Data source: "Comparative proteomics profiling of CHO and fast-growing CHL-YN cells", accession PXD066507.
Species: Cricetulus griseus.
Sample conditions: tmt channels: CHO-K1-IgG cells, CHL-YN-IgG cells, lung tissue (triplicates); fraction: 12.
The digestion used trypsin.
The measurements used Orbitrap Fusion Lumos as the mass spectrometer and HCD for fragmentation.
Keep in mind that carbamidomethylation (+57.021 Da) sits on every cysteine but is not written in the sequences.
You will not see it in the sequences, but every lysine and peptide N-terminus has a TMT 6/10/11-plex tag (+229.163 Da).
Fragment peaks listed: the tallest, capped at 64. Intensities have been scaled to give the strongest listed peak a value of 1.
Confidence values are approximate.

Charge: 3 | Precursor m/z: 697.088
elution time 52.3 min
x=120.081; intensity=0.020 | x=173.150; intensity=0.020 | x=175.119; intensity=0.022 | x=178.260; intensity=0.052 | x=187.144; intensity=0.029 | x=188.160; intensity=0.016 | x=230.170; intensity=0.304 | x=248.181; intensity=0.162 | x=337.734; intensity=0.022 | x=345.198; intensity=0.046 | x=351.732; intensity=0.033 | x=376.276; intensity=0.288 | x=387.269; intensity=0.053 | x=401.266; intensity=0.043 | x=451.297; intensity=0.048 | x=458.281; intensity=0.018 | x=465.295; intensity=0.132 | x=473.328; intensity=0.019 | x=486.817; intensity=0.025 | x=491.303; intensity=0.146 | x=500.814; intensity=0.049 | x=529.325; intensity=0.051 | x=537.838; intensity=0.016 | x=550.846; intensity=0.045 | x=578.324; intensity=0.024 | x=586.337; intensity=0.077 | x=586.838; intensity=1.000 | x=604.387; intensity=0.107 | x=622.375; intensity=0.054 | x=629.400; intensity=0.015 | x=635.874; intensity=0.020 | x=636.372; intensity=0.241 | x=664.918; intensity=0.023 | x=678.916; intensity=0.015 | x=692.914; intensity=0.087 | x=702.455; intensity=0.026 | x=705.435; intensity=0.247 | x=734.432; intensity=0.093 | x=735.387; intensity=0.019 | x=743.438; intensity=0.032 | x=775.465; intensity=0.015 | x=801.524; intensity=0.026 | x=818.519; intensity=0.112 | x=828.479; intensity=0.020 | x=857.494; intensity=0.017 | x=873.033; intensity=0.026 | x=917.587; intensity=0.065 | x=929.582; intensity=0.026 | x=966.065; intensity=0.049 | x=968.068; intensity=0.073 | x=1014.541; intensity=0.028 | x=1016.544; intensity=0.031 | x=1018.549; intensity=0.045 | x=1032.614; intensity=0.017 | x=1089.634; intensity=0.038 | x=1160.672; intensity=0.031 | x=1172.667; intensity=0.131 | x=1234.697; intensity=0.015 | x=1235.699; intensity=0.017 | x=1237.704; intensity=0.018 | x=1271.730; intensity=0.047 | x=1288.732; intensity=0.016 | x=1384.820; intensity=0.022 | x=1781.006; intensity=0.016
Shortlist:
1) DKVQAGDVITIDK (secure, 99%)
Modified residues: only the fixed ones
Molecular formula: C84[13C]12H164N19[15N]3O28
Calculated mass: 2088.2399 Da
Share of listed intensity explained: 76%
Backbone bonds with an ion: 12 of 12
Order not shown by the fragments: none
Peaks accounted for:
whole tag	230.170
b1	345.198
b2(2+)	351.732
y1	376.276
b3(2+)	401.266
b4(2+)	465.295
y2	491.303
b5(2+)	500.814
b6(2+)	529.325
b7-NH3(2+)	578.324
b7(2+)	586.838
y3	604.387
b8(2+)	636.372
b9(2+)	692.914
b2	702.455
y4	705.435
b10-H2O(2+)	734.432
b10(2+)	743.438
b3	801.524
y5	818.519
b12(2+)	857.494
y12(2+)	873.033
y6	917.587
b4	929.582
y7	1032.614
y8	1089.634
y9	1160.672
b7	1172.667
b8	1271.730
y10	1288.732
b9	1384.820